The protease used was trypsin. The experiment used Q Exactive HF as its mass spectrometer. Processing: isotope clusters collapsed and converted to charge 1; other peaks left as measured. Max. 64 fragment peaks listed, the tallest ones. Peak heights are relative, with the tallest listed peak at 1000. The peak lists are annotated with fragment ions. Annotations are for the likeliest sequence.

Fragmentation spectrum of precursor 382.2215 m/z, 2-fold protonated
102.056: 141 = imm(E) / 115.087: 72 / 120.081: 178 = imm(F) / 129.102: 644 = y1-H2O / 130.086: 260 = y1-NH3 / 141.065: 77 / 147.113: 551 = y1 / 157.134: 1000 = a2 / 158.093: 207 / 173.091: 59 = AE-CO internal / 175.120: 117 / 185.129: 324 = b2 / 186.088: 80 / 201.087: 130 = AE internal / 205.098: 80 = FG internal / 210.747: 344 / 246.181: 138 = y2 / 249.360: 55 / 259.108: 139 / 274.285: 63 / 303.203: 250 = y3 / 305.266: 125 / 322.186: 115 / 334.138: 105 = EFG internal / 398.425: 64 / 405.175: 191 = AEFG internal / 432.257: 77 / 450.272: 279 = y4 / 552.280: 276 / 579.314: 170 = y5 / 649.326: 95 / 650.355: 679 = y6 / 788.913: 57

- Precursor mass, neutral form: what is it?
  That works out to 762.428 Da: (m/z − 1.00728) × 2.

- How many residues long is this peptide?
  A total of 7 residues.

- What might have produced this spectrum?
  IAEFGVK (prob. 99%)

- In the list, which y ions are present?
  y1, y2, y3, y4, y5 and y6.

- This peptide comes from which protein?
  Dihydrolipoyllysine-residue succinyltransferase component of 2-oxoglutarate dehydrogenase complex (sucB, P52993), residues 310 to 316.

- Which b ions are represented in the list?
  b2.

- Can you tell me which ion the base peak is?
  m/z: 157.134 | Ion: a2 | Description: the first 2 residues (IA), charge 1+, minus CO